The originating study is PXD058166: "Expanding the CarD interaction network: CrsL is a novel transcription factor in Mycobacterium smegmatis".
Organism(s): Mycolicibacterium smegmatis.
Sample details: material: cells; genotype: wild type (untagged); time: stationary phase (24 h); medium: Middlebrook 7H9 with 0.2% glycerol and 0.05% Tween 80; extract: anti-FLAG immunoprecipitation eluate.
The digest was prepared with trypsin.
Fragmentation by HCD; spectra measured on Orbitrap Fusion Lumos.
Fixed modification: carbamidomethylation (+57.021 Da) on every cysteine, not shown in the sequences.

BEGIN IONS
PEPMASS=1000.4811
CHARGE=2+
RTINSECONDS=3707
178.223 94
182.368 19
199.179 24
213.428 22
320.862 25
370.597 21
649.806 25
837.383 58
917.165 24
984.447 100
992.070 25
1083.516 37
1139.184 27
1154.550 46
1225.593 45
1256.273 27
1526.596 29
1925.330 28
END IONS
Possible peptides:
1) LISSDCVAAVFGGWTSSSR (90%)
Precursor mass error: +0.4 ppm
Explained intensity: 46%
Cleavages seen: 5 of 18
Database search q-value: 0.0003
Species: Mycolicibacterium smegmatis
Residues the ladder does not order: L1-V7, G12-R19
Fragment annotation: 984.447 (y(9)), 837.383 (y(8)), 1154.550 (y(11)), 1225.593 (y(12)), 1083.516 (y(10)), 199.179 (a(2))